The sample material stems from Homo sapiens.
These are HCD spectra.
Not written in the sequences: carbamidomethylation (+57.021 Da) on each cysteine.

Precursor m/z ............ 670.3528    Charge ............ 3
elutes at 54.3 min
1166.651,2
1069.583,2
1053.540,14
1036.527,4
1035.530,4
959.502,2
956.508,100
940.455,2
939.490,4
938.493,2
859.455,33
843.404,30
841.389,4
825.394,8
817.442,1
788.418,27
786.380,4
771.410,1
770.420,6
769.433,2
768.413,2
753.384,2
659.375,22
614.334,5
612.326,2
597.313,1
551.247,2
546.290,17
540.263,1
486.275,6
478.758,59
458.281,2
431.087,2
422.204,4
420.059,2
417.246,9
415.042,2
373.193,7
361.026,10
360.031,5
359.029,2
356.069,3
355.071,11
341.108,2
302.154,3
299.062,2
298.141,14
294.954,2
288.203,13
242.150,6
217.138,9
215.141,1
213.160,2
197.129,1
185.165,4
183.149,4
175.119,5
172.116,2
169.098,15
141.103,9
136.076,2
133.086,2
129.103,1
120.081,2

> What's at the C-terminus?
Arginine (R)

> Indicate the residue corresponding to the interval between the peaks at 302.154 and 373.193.
The gap is 71.039, which matches alanine (A), residue mass 71.037.

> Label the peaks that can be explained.
175.12 y1 +R; 288.20 y2 +L; 417.25 y3 +E; 546.29 y4 +E; 659.38 y5 +L; 788.42 y6 +E; 859.46 y7 +A; 956.51 y8 +P; 478.76 y8++; 1069.58 y9 +L; 1166.65 y10 +P; 302.15 b3 +MLG; 373.19 b4 +A; 486.28 b5 +L; 614.33 b6 +Q; 786.38 b8 +GD; 843.40 b9 +G; 940.46 b10 +P; 1053.54 b11 +L; 938.49 y8-H2O; 753.38 y14-H2O++; 597.31 b6-NH3; 825.39 b9-H2O; 1035.53 b11-H2O; 1036.53 b11-NH3; 217.14 a2; 458.28 a5; 141.10 internal-PA-CO; 169.10 internal-PA; 242.15 internal-LQ; 298.14 internal-PAE; 540.26 internal-PAELE

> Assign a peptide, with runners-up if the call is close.
  MLGALQGDGPLPAELEELR [confident, 99%]

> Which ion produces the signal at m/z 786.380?
The ion at m/z 786.380 is b8, corresponding to the first 8 residues (MLGALQGD), charge 1+.